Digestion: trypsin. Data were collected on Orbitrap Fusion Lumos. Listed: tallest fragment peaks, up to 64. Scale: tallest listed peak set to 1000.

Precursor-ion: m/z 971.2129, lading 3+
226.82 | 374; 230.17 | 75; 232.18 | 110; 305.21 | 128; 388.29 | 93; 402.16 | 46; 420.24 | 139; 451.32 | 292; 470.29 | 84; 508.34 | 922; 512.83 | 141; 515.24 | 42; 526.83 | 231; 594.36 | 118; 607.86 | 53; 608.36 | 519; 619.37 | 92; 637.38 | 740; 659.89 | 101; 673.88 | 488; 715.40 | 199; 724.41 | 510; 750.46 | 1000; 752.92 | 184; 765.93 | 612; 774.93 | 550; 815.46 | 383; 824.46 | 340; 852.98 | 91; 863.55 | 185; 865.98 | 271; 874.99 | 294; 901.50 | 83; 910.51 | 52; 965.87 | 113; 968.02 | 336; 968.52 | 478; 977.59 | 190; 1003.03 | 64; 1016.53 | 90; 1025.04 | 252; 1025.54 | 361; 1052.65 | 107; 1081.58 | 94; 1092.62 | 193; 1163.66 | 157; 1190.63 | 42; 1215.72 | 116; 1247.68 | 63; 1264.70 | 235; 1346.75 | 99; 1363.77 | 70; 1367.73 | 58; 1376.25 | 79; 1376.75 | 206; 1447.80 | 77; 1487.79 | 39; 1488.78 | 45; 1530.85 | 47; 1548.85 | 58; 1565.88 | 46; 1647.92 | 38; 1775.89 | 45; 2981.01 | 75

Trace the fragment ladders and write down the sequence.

Neutral mass 2910.617 Da (precursor m/z 971.2129, 3+).

Beginning at water plus a proton (19.018), read the y ions from the C-terminus:
y1 451.32: +432.30 = K(+304.21)
y2 508.34: +57.02 = G
y3 637.38: +129.04 = E
y4 750.46: +113.08 = L/I
y5 863.55: +113.09 = L/I
y6 977.59: +114.04 = N
y7 1092.62: +115.03 = D
y8 1163.66: +71.04 = A
y9 1264.70: +101.04 = T
y10 1363.77: +99.07 = V
y12 1565.88: +202.11 = a mass that would fit T + T
Intact peptide (MH+) less the final y ion: 1345.74 = an open gap

The b ions, taken from the N-terminus, build up from a proton (1.007):
b1 420.24: +419.23 = D with the terminal +304.21
b(n) 1052.65: +632.41 = an open gap
b(n) 1215.72: +163.07 = Y
b(n) 1346.75: +131.03 = M
b(n) 1447.80: +101.05 = T
b(n) 1548.85: +101.05 = T
b(n) 1647.92: +99.07 = V

So far the sequence reads [TMTpro]-D(632.41 Da)YMTTVTADNLLEGK[TMTpro], with masses in place of the unread parts. Mass does not tell L from I, so L stands for either.

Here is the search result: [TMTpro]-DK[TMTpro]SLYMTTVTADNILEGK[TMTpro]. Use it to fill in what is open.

- K[TMTpro]SL: calculated 632.418, observed 632.41
Its calculated mass is 2910.619 Da, and the precursor gives 2910.617.

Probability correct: 0.99
Identified fragments: y(4) 750.46 | y(2) 508.34 | y(3) 637.38 | b(8)-H2O++ 765.93 | b(8)++ 774.93 | b(5)++ 608.36 | b(7)++ 724.41 | b(6)++ 673.88 | b(12)++ isotope 968.52 | b(9)-H2O++ 815.46 | b(13)++ isotope 1025.54 | b(9)++ 824.46 | b(12)++ 968.02 | b(10)++ 874.99 | y(1) 451.32 | b(10)-H2O++ 865.98 | b(13)++ 1025.04 | y(9) 1264.70 | b(4)++ 526.83 | b(7)-H2O++ 715.40 | y(7) 1092.62 | y(6) 977.59 | y(5) 863.55 | y(8) 1163.66 | b(1) 420.24 | intact tag 305.21 | b(5) 1215.72 | b(4) 1052.65 | b(6) 1346.75 | b(14)++ 1081.58 | y(3)-H2O 619.37 | b(13)-NH3++ 1016.53 | b(3)++ 470.29 | b(11)-H2O++ 901.50 | b(7) 1447.80 | y(10) 1363.77 | y(9)-NH3 1247.68 | b(8) 1548.85 | b(11)++ 910.51 | b(8)-H2O 1530.85 | internal TADN 402.16 | y(12) 1565.88 | b(9) 1647.92